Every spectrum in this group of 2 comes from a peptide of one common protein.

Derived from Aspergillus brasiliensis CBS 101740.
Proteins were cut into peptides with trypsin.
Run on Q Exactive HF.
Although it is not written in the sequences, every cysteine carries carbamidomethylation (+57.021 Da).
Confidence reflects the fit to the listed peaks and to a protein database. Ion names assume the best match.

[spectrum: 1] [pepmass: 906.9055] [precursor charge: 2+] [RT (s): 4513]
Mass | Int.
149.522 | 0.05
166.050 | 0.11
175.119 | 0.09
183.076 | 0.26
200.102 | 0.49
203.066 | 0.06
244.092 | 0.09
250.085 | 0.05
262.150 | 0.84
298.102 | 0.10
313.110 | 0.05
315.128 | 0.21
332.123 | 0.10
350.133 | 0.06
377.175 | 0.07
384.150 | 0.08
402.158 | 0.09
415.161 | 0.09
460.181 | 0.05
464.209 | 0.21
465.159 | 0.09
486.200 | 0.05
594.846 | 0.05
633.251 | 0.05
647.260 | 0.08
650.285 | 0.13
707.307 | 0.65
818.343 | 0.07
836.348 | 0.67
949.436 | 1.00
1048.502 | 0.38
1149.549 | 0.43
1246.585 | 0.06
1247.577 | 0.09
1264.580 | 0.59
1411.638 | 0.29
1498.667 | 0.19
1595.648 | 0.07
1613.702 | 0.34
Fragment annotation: 175.119 = y1 +R; 262.150 = y2 +S; 377.175 = y3 +D; 464.209 = y4 +S; 650.285 = y5 +W; 707.307 = y6 +G; 836.348 = y7 +E; 949.436 = y8 +I; 1048.502 = y9 +V; 1149.549 = y10 +T; 1264.580 = y11 +D; 1411.638 = y12 +F; 1498.667 = y13 +S; 1613.702 = y14 +D; 200.102 = b2 +AQ; 315.128 = b3 +D; 402.158 = b4 +S; 633.251 = y5-17; 818.343 = y7-18; 183.076 = b2-17; 298.102 = b3-17; 384.150 = b4-18; 203.066 = int(DS); 244.092 = int(QD); 332.123 = int(DSF-18); 350.133 = int(DSF); 460.181 = int(EGWS); 465.159 = int(DSFD)
Plausible peptides:
1. AQDSFDTVIEGWSDSR [99%]

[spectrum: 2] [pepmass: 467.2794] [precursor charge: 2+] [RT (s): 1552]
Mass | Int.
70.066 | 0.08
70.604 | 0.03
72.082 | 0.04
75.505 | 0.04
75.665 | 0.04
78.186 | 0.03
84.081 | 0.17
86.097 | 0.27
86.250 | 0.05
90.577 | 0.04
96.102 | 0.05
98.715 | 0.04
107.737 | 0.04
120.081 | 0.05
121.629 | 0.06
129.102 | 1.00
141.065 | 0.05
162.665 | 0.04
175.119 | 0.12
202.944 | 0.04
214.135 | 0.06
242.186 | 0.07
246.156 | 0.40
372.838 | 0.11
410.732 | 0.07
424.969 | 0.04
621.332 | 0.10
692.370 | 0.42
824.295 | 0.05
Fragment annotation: 175.119 = y1 +R; 246.156 = y2 +A; 621.332 = y5 +FLD; 692.370 = y6 +A; 410.732 = y7^2 +K; 242.186 = b2 +LK; 84.081 = Imm-K-17; 86.097 = Imm-L/I; 120.081 = Imm-F
Plausible peptides:
1. LKAFLDAR [98%]

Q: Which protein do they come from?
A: Stress response protein ish1 (ASPBRDRAFT_125142, A0A1L9UJN0).

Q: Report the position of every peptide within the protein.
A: AQDSFDTVIEGWSDSR (294-309), LKAFLDAR (310-317).

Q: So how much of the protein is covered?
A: Residue count: 24 covered of 527 total (5%).